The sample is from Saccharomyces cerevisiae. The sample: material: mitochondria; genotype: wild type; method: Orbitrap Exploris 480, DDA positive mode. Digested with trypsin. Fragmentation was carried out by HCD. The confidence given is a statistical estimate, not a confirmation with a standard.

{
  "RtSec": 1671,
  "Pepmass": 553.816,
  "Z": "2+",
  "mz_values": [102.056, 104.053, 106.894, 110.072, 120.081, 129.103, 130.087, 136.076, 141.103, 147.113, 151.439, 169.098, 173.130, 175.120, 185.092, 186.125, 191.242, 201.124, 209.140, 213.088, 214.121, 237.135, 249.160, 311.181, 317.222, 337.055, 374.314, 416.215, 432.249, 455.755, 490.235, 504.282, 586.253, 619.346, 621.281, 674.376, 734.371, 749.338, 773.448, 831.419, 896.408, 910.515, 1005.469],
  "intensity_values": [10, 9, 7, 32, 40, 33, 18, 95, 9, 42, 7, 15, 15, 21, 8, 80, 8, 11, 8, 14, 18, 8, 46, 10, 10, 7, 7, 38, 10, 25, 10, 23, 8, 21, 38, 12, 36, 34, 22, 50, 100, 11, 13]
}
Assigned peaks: 147.113 (y1 +K), 317.222 (y3 +GI), 432.249 (y4 +N[+0.9840]), 674.376 (y6 +EI), 773.448 (y7 +V), 910.515 (y8 +H), 455.755 (y8^2), 504.282 (y9^2 +P), 129.103 (y1-18), 130.087 (y1-17), 102.056 (Imm-E), 110.072 (Imm-H)
Call: VPHVEIN[+0.9840]GIK
Match confidence: secure
Calculated monoisotopic mass: 1105.6132 Da
Cleavages seen: 7 of 9
Source protein: Phenylalanine--tRNA ligase, mitochondrial (MSF1, P08425)
Precursor neutral mass: 1105.617 Da
Stretches of unproven order: E5-I6, G8-I9